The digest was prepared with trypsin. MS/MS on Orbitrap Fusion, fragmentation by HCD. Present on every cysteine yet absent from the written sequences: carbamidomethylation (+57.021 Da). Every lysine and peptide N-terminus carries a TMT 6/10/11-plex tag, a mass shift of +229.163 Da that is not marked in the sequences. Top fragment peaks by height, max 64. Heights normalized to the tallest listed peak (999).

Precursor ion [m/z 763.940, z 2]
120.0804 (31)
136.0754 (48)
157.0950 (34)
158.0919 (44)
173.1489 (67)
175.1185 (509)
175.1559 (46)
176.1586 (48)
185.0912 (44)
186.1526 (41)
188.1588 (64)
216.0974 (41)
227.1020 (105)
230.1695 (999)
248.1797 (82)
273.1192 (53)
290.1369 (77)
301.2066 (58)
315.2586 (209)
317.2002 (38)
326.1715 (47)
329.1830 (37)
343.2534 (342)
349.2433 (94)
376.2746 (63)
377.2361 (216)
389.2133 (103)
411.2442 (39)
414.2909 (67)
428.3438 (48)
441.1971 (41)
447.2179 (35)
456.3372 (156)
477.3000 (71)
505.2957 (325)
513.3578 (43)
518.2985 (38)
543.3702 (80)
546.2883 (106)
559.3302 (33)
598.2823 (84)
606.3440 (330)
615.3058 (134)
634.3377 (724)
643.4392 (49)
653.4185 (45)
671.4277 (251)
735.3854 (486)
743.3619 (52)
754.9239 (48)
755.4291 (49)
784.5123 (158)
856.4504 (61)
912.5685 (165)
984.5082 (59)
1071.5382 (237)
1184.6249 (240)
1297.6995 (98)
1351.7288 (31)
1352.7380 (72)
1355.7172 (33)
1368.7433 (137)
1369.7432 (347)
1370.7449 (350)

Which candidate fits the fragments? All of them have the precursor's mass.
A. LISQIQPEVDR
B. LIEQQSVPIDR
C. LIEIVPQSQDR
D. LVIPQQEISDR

Candidate A: LISQIQPEVDR.

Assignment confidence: 99%
Explained peaks: {"y1-NH3": 158.0919, "y1": 175.1185, "cleaved tag": 230.1695, "y2-NH3": 273.1192, "a1": 315.2586, "int PEV": 326.1715, "int ISQ": 329.1830, "b1": 343.2534, "y3": 389.2133, "a2": 428.3438, "int PEVD": 441.1971, "b2": 456.3372, "b3": 543.3702, "y5-NH3": 598.2823, "y5": 615.3058, "b4-H2O": 653.4185, "b4": 671.4277, "y6": 743.3619, "precursor-NH3++": 755.4291, "b5": 784.5123, "y7": 856.4504, "b6": 912.5685, "y8": 984.5082, "y9": 1071.5382, "y10": 1184.6249}